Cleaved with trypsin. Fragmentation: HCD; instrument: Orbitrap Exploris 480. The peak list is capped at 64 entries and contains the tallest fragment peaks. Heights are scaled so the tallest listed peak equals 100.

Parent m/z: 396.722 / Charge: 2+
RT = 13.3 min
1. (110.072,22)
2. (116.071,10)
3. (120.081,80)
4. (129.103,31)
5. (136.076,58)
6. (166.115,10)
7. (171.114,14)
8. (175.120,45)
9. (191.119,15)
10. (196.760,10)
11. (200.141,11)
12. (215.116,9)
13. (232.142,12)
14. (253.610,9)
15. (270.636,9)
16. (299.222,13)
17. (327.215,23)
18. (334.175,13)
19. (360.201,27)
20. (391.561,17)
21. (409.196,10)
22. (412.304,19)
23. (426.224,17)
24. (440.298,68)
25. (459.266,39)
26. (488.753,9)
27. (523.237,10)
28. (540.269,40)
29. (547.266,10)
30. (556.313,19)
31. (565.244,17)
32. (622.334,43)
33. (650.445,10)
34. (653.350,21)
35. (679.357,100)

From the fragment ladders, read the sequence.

The precursor ion at m/z 396.722 carries charge 2+, so its neutral mass is 791.429 Da.

The y ions, taken from the C-terminus, build up from water plus a proton (19.018):
y1 175.120: +156.102 = R
y2 232.142: +57.022 = G
y3 360.201: +128.059 = Q
y4 459.266: +99.065 = V
y5 622.334: +163.068 = Y
y6 679.357: +57.023 = G
What remains between the final y ion and the whole peptide (MH+)? 113.08 = L/I

b series, N-terminal end first, starting from the mass of a proton (1.007):
b2 171.114: +170.107 = tentatively A + V, or G + L/I, order unknown
b3 334.175: +163.061 = Y

matched_peptide = LGYVQGR; calculated_mass = 791.429 Da. The steps do not tell L from I, so the letters chosen there are not shown by the ladders.

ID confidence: highly likely
Assigned peaks: [(136.08, "imm Y"), (171.11, "b2"), (175.12, "y1"), (215.12, "y2-NH3"), (232.14, "y2"), (334.18, "b3"), (360.20, "y3"), (459.27, "y4"), (622.33, "y5"), (679.36, "y6")]
Probable second peptide in the scan: RGLLPLNHNR/3 at m/z 397.24, with b3 327.22, y3 426.22, b4 440.30, y4 540.27, y5 653.35